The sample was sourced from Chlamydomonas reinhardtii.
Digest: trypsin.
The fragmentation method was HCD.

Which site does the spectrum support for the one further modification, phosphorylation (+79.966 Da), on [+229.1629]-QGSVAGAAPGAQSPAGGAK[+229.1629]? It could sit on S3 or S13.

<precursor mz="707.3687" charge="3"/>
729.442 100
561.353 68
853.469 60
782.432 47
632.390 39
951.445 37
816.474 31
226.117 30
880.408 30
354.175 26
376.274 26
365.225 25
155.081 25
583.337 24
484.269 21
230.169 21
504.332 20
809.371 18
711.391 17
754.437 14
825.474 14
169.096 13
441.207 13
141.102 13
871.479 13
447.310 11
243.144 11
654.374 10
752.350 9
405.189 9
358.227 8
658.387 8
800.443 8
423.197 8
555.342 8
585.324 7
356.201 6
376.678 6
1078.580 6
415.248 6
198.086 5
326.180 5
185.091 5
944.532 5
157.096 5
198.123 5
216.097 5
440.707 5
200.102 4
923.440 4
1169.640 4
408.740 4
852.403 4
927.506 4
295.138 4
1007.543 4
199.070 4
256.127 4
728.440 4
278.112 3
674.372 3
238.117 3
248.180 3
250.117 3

S3 accounts for y7 at 816.474, b7 at 880.408 and b8 at 951.445, which S13 cannot do. Result: site S3, [+229.1629]-QGS[+79.9663]VAGAAPGAQSPAGGAK[+229.1629].

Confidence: very high, 99%
Labelled peaks: 141.10 internal AP-CO | 155.08 internal PG | 157.10 internal SP-CO | 169.10 internal AP | 185.09 internal SP | 198.09 internal QS-H2O | 200.10 internal AQ | 216.10 internal QS | 226.12 internal APG | 230.17 whole tag | 238.12 internal SPA-H2O | 256.13 internal SPA | 354.18 internal PGAQ | 358.23 b1 | 365.23 y6++ | 376.27 y1 | 408.74 y7++ | 415.25 b2 | 441.21 internal PGAQS | 447.31 y2 | 484.27 b3-H3PO4 | 504.33 y3 | 561.35 y4 | 583.34 b4-H3PO4 | 585.32 y11++ | 632.39 y5 | 654.37 b5-H3PO4 | 711.39 b6-H3PO4 | 729.44 y6 | 752.35 b5 | 782.43 b7-H3PO4 | 809.37 b6 | 816.47 y7 | 853.47 b8-H3PO4 | 880.41 b7 | 927.51 y8-NH3 | 944.53 y8 | 951.45 b8 | 1007.54 b10-H3PO4 | 1078.58 b11-H3PO4 | 1169.64 y11